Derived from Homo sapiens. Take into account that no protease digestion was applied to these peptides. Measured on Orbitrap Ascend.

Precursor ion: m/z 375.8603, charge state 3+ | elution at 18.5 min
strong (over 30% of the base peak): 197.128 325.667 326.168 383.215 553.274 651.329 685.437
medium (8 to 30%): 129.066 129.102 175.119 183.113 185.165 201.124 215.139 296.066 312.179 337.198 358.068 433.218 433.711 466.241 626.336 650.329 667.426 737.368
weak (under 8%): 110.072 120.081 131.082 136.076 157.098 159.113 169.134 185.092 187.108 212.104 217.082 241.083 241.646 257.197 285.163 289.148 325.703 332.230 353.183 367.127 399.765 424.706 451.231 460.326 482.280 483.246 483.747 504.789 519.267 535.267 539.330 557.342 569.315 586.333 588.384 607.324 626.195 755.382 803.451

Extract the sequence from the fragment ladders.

The precursor, m/z 375.8603 with charge state 3+, has neutral mass 1124.559 Da.

y fragments, read from the C-terminus, starting with one water and one proton (19.018):
y1 175.119: +156.101 = R
y2 312.179: +137.060 = H
y3 383.215: +71.036 = A
y4 482.280: +99.065 = V
y5 569.315: +87.035 = S
y6 626.336: +57.021 = G
y7 755.382: +129.046 = E
From the final y ion to the full peptide (MH+): 370.18 = a gap (residues unknown)

These singly charged ions give only part of the sequence: <370.18>EGSVAHR.

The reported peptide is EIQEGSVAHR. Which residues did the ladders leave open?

370.18 Da is EIQ, whose residues add up to 370.185.
Its calculated mass is 1124.557 Da, and the precursor gives 1124.559.

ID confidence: high
What each peak is: imm(H) = 110.072, y1 = 175.119, a2 = 215.139, y4++ = 241.646, y5++ = 285.163, y2 = 312.179, b3-H2O = 353.183, y3 = 383.215, y8-H2O++ = 433.218, y8-NH3++ = 433.711, y4 = 482.280, y5 = 569.315, y6 = 626.336, y7-H2O = 737.368, y7 = 755.382
Looks chimeric with: EVVIPQKKGK, charge 3, m/z 375.91; its peaks: y3 = 332.230, y4 = 460.326, y5 = 588.384, y6 = 685.437